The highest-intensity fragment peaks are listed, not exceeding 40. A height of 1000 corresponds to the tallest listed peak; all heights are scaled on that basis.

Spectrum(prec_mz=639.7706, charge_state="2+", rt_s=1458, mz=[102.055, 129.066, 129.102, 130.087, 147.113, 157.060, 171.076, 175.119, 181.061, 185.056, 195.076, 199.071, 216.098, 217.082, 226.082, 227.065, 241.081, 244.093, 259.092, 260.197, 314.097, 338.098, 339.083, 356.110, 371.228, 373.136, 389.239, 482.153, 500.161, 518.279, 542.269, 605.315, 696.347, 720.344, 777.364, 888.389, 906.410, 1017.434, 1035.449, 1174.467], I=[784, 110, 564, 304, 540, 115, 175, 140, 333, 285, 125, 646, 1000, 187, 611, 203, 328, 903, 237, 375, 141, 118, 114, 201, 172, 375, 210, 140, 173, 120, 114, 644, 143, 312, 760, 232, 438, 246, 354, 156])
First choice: NEEEGN[Deamidated]SEEIK - confident
Modified residues: deamidation on N6 | Precursor error: +0.6 ppm | Explained intensity: 82% | Bonds covered: 9 of 10 | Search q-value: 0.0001 | Protein match: CAAX prenyl protease 1 homolog (ZMPSTE24, O75844) | Location: 304-314 | Taxon: Homo sapiens | Observed mass: 1277.527 Da | Order taken from the database: N1-E2
Fragment assignments: {"y1": 147.113, "y2": 260.197, "y3": 389.239, "y4": 518.279, "y5": 605.315, "y6": 720.344, "y7": 777.364, "y8": 906.410, "y9": 1035.449, "b2": 244.093, "b3": 373.136, "y1-H2O": 129.102, "y1-NH3": 130.087, "y3-H2O": 371.228, "y8-H2O": 888.389, "y9-H2O": 1017.434, "b2-H2O": 226.082, "b2-NH3": 227.065, "b3-NH3": 356.110, "a2": 216.098, "int. SE-H2O": 199.071, "int. SE": 217.082, "int. EE-H2O": 241.081, "int. EE": 259.092, "immonium E": 102.055}

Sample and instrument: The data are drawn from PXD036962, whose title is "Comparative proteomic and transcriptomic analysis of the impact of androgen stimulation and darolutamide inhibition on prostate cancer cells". Species of origin: Homo sapiens. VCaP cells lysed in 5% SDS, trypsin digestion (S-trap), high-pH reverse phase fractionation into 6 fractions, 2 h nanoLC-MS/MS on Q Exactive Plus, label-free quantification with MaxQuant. Experimental condition: strain: VCaP; material: prostate cancer cell line. Enzymatic digestion was performed using trypsin. Acquisition details: instrument Q Exactive Plus, fragmentation HCD.